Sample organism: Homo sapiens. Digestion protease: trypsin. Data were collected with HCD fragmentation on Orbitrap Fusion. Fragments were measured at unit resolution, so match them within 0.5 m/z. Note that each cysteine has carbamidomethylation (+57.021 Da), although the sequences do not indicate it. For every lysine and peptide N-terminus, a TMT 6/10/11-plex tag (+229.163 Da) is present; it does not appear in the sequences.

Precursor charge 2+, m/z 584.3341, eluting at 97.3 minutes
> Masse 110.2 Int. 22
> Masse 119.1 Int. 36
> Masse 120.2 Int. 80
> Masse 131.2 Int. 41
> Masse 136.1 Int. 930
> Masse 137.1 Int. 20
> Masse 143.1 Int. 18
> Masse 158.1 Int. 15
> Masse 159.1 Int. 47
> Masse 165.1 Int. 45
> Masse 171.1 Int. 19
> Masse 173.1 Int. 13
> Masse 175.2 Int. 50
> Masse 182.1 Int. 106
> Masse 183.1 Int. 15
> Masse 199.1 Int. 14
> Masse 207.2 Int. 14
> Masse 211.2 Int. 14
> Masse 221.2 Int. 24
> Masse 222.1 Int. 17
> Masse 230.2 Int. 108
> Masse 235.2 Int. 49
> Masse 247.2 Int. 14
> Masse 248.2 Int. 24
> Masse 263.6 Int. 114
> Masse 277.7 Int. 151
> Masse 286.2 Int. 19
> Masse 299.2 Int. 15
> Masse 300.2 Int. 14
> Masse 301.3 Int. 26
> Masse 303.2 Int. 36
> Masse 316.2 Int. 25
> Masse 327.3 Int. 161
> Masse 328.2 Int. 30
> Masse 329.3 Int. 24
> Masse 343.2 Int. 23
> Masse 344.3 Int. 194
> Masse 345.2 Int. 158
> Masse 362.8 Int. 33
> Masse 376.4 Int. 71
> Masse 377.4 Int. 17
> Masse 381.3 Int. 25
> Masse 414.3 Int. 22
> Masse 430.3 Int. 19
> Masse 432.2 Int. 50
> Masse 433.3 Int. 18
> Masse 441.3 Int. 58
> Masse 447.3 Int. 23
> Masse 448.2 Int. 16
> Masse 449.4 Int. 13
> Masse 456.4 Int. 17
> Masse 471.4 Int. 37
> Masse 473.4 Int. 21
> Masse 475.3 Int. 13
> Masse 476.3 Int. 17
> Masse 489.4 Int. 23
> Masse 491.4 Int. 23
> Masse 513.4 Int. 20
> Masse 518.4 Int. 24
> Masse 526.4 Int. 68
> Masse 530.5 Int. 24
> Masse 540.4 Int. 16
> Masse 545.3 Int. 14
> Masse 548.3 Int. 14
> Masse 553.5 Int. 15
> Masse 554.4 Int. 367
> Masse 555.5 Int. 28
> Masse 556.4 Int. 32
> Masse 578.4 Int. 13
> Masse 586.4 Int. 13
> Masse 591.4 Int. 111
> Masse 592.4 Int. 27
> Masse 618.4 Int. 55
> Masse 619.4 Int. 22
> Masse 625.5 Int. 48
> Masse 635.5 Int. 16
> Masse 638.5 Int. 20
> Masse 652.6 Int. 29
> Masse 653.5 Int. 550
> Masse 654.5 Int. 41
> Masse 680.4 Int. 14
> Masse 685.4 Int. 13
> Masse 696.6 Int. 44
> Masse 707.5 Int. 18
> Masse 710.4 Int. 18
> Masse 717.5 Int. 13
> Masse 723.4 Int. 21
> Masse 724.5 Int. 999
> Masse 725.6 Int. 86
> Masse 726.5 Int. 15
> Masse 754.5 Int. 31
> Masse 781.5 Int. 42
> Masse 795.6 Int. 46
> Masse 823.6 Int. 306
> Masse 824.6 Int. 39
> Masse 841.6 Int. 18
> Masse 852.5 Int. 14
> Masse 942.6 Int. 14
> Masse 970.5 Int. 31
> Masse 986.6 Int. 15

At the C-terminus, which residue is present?
Y (tyrosine).

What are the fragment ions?
b5	724.5
immonium Y	136.1
b4	653.5
b3	554.4
b6	823.6
b1	344.3
y2-H2O	327.3
y2	345.2
y1	182.1
b5 isotope	725.6
a3	526.4
b2	441.3
a4	625.5
a6	795.6
a5	696.6
b4 isotope	654.5
b3 isotope	555.5
a1	316.2

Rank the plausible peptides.
NPLVAVYY - confident, 99%

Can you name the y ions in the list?
y1 and y2.

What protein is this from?
E3 ubiquitin-protein ligase CHIP (STUB1, Q9UNE7), residues 56 to 63.

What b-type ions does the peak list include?
b1, b2, b3, b4, b5 and b6.